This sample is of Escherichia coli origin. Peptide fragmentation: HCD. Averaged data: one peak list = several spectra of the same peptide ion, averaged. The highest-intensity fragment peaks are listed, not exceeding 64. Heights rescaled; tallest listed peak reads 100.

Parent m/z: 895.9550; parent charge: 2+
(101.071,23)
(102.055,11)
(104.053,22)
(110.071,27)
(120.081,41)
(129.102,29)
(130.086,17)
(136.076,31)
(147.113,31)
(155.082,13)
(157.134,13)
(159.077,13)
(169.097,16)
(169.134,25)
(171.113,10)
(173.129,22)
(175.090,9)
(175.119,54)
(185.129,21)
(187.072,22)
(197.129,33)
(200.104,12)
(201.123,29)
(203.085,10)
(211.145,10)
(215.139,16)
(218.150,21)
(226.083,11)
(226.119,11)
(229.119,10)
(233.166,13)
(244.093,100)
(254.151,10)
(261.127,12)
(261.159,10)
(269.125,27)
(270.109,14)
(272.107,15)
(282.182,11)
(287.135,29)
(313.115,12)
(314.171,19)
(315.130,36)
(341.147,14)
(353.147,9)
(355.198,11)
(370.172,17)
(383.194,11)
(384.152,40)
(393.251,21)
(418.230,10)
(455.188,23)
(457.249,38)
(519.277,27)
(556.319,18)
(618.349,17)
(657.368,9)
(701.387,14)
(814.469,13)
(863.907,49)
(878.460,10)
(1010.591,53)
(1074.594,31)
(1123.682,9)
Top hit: ADGAMSALPVLM[Oxidation]VTAEAK (99%)
Modifications: oxidation on M12
Molecular formula: C76H131N19O26S2
Share of listed intensity explained: 46%
Backbone bonds with an ion: 10 of 17
Matched peaks:
(101.071,23) = unassigned
(102.055,11) = immonium E
(104.053,22) = immonium M
(110.071,27) = unassigned
(120.081,41) = unassigned
(129.102,29) = y1-18
(130.086,17) = y1-17
(136.076,31) = unassigned
(147.113,31) = y1
(155.082,13) = unassigned
(157.134,13) = unassigned
(159.077,13) = a2
(169.097,16) = unassigned
(169.134,25) = unassigned
(171.113,10) = unassigned
(173.129,22) = unassigned
(175.090,9) = unassigned
(175.119,54) = unassigned
(185.129,21) = unassigned
(187.072,22) = b2
(197.129,33) = unassigned
(200.104,12) = unassigned
(201.123,29) = y2-17
(203.085,10) = unassigned
(211.145,10) = unassigned
(215.139,16) = unassigned
(218.150,21) = y2
(226.083,11) = b3-18
(226.119,11) = unassigned
(229.119,10) = unassigned
(233.166,13) = unassigned
(244.093,100) = b3
(254.151,10) = unassigned
(261.127,12) = unassigned
(261.159,10) = unassigned
(269.125,27) = unassigned
(270.109,14) = unassigned
(272.107,15) = unassigned
(282.182,11) = int(ALP)
(287.135,29) = a4
(313.115,12) = unassigned
(314.171,19) = unassigned
(315.130,36) = b4
(341.147,14) = unassigned
(353.147,9) = unassigned
(355.198,11) = unassigned
(370.172,17) = unassigned
(383.194,11) = unassigned
(384.152,40) = unassigned
(393.251,21) = unassigned
(418.230,10) = y4
(455.188,23) = unassigned
(457.249,38) = int(PVLM[Oxidation])
(519.277,27) = y5
(556.319,18) = int(PVLM[Oxidation]V)
(618.349,17) = y6
(657.368,9) = int(PVLM[Oxidation]VT)
(701.387,14) = y7-64
(814.469,13) = y8-64
(863.907,49) = unassigned
(878.460,10) = y8
(1010.591,53) = y10-64
(1074.594,31) = y10
(1123.682,9) = y11-64